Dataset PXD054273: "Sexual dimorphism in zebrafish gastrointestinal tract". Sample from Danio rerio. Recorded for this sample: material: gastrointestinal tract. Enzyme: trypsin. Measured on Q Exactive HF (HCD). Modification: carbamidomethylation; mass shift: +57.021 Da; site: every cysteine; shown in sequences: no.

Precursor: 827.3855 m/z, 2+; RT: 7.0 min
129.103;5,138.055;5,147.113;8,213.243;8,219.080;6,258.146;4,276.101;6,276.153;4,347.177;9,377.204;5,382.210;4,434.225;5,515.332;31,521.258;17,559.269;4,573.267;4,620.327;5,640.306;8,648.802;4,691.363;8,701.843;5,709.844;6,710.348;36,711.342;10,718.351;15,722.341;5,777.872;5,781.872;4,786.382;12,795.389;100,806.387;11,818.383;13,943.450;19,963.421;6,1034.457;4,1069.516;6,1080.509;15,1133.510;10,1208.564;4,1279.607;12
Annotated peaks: {"147.113": "y(1) +K", "276.153": "y(2) +E", "377.204": "y(3) +T", "434.225": "y(4) +G", "521.258": "y(5) +S", "620.327": "y(6) +V", "691.363": "y(7) +A", "806.387": "y(8) +D", "943.450": "y(9) +H", "1080.509": "y(10) +H", "1208.564": "y(11) +Q", "1279.607": "y(12) +A", "640.306": "y(12)(2+)", "718.351": "y(14)(2+) +GV", "219.080": "b(2) +AM(ox)", "276.101": "b(3) +G", "963.421": "b(9)", "1034.457": "b(10) +A", "1133.510": "b(11) +V", "129.103": "y(1)-18", "258.146": "y(2)-18", "709.844": "y(14)-17(2+)", "382.210": "b(5)-64", "1069.516": "b(11)-64", "795.389": "prec-64(2+)", "818.383": "prec-18(2+)"}
Peptide call: AM(ox)GVAQHHDAVSGTEK - confident
Modifications: oxidation on M2; Chemical formula: C67H108N22O25S; Calculated mass: 1652.7577 Da; Mass error: -0.7 ppm; Protein: Alpha-mannosidase (man2b1, A0A8M2BH83); Observed mass: 1652.756 Da